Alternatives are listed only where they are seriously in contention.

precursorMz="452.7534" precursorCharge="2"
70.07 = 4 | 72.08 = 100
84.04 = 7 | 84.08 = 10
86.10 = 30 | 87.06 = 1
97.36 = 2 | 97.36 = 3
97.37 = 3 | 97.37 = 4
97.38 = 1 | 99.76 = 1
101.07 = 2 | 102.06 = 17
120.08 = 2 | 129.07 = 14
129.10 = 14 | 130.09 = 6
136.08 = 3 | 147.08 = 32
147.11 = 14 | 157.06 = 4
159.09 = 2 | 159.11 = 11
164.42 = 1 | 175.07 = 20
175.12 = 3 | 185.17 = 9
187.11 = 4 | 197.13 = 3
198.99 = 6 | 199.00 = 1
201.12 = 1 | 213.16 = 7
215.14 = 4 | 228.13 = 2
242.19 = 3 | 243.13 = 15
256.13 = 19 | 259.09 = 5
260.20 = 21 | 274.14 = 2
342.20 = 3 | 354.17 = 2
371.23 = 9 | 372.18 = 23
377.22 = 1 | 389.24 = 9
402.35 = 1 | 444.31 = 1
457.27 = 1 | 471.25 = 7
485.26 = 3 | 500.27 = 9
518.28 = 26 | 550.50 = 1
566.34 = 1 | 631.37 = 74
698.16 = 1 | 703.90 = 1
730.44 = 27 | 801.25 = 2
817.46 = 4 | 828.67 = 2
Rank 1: SSVLEELK [almost certain]
Modifications: none
Elemental formula: C39H69N9O15
Calculated monoisotopic mass: 903.4913 Da
Precursor error: +1.0 ppm
Bonds covered: 7 of 7
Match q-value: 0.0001
Observed mass: 903.492 Da
Stretches of unproven order: none
Identified fragments: 147.11 [y1] | 260.20 [y2] | 389.24 [y3] | 518.28 [y4] | 631.37 [y5] | 730.44 [y6] | 817.46 [y7] | 175.07 [b2] | 274.14 [b3] | 129.10 [y1-H2O] | 130.09 [y1-NH3] | 242.19 [y2-H2O] | 371.23 [y3-H2O] | 500.27 [y4-H2O] | 157.06 [b2-H2O] | 256.13 [b3-H2O] | 147.08 [a2] | 159.11 [internal-SV-CO] | 185.17 [internal-VL-CO] | 187.11 [internal-SV] | 213.16 [internal-VL] | 215.14 [internal-LE-CO] | 243.13 [internal-LE] | 259.09 [internal-EE] | 342.20 [internal-VLE] | 354.17 [internal-LEE-H2O] | 372.18 [internal-LEE] | 471.25 [internal-VLEE] | 485.26 [internal-LEEL] | 72.08 [immonium V] | 84.04 [immonium E-H2O] | 84.08 [immonium K-NH3] | 86.10 [immonium L/I] | 102.06 [immonium E]

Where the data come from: Organism(s): Schistosoma mansoni. Sample details: material: esophageal fragment; time: adult, 45 days after mouse infection. The digesting enzyme was trypsin.